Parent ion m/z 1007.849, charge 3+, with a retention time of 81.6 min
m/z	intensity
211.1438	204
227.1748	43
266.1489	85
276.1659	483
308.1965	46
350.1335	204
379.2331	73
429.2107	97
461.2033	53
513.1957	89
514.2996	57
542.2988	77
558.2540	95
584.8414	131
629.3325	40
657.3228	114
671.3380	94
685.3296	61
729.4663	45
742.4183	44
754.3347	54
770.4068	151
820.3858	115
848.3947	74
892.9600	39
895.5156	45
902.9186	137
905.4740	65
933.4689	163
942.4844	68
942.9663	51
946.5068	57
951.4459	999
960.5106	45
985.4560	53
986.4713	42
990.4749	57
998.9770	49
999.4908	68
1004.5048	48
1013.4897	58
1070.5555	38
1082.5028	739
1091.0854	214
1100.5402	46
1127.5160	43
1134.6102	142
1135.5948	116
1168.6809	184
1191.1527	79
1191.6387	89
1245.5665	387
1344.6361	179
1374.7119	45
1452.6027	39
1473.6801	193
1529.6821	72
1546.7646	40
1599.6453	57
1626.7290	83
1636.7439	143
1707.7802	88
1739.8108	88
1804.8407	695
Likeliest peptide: (ac)-SYGYQLSPTVVAAPDFDPRADAEILRK 90%
Molecular formula: C136H209N35O43 | Calculated monoisotopic mass: 3020.5244 Da | Explained intensity: 15% | Bond coverage: 9 of 26 | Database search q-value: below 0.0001 | Observed mass: 3020.525 Da | Order not fixed by the main ion series: S1-G3, P8-V10, A12-D17, P18-D21, A22-K27
Fragment assignments: 350.1335 is b3, 513.1957 is b4, 584.8414 is y10(2+), 729.4663 is y6, 754.3347 is b6, 892.9600 is y16(2+), 942.4844 is y17(2+), 1091.0854 is y20(2+), 1134.6102 is y21(2+), 1168.6809 is y10, 1191.1527 is y22(2+)

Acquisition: Organism(s): Nasonia vitripennis. Peptides were produced with trypsin as the protease. The mass spectrometer was Q Exactive HF.